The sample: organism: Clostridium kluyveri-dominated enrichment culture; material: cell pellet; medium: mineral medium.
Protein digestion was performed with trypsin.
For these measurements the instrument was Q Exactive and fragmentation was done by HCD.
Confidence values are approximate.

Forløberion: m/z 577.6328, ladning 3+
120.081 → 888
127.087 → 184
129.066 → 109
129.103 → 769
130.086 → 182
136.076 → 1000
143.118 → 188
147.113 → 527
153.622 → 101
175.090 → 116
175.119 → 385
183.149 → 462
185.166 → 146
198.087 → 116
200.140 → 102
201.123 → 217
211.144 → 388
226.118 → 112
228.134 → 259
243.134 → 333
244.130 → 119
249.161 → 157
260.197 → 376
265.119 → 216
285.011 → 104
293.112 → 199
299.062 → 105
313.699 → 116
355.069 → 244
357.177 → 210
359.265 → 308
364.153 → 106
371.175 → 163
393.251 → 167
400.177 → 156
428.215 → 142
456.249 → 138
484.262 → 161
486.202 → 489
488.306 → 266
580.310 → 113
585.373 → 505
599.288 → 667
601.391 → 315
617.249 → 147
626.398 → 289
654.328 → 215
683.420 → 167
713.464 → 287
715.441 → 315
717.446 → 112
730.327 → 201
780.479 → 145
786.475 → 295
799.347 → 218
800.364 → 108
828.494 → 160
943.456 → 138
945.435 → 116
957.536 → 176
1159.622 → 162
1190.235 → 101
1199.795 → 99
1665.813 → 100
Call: LPLC[Carbamidomethyl]DMSQANLEVLK
Estimated confidence: secure, 99%
Lower-ranked matches: none close
Formula: C74H127N19O24S2 | Monoisotopic mass: 1729.8743 Da | Error: +1.3 ppm | Intensity explained: 42% | Backbone bonds with an ion: 11 of 14 | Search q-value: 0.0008 | Order not fixed by the main ion series: L1-P2, L3-C4, S7-Q8
Peaks accounted for: 129.103: y1-H2O | 130.086: y1-NH3 | 147.113: y1 | 183.149: a2 | 211.144: b2 | 260.197: y2 | 357.177: internal NLE | 359.265: y3 | 371.175: internal PLC[Carbamidomethyl] | 428.215: internal ANLE | 456.249: internal NLEV | 484.262: b4 | 486.202: internal PLC[Carbamidomethyl]D | 488.306: y4 | 599.288: b5 | 601.391: y5 | 715.441: y6 | 730.327: b6 | 786.475: y7 | 799.347: b7-H2O